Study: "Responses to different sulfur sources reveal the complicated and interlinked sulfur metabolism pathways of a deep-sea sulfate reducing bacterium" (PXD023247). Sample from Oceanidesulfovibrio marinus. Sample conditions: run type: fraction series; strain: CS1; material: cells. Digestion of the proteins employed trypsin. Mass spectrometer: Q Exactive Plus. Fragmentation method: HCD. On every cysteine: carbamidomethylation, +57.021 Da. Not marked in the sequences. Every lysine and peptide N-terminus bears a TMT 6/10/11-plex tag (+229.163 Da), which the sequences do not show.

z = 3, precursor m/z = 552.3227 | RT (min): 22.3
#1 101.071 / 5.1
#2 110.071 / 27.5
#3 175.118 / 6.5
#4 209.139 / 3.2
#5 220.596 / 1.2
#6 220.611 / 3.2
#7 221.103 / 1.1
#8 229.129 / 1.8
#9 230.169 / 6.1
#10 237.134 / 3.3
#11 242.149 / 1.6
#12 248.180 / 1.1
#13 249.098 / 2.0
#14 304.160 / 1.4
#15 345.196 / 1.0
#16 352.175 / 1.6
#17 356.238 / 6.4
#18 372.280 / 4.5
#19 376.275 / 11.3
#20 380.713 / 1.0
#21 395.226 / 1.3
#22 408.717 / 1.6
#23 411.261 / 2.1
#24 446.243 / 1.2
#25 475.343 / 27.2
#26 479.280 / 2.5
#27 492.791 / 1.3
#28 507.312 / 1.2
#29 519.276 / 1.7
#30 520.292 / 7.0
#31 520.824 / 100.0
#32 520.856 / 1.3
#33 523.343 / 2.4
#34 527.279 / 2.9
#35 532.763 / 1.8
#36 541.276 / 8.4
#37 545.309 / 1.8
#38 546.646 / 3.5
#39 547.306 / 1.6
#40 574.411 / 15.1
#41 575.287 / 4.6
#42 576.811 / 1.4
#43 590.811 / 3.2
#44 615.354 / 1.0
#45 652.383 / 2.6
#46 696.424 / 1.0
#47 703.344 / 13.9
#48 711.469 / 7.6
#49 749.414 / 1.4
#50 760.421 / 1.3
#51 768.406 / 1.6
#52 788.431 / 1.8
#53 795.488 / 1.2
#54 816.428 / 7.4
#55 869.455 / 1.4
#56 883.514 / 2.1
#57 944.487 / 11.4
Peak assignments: {"y(1) +K": 376.275, "y(2) +V": 475.343, "y(3) +V": 574.411, "y(4) +H": 711.469, "y(4)++": 356.238, "b(1) +D": 345.196, "b(2) +T": 446.243, "b(3) +E": 575.287, "b(4) +Q": 703.344, "b(5) +I": 816.428, "b(6) +Q": 944.487, "b(7)++ +H": 541.276, "b(8)++ +V": 590.811, "b(7)-NH3++": 532.763, "a(5)": 788.431, "p-NH3+++": 546.646, "int(HV-CO)": 209.139, "int(HV)": 237.134, "int(QI)": 242.149, "immonium Q": 101.071, "immonium H": 110.071, "intact tag": 230.169}
Interpretation: DTEQIQHVVK
Match confidence: 99%
Modifications: only the fixed ones; Precursor mass error: +0.4 ppm; Bond coverage: 9 of 9; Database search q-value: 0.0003; Measured neutral mass: 1653.946 Da; Stretches of unproven order: none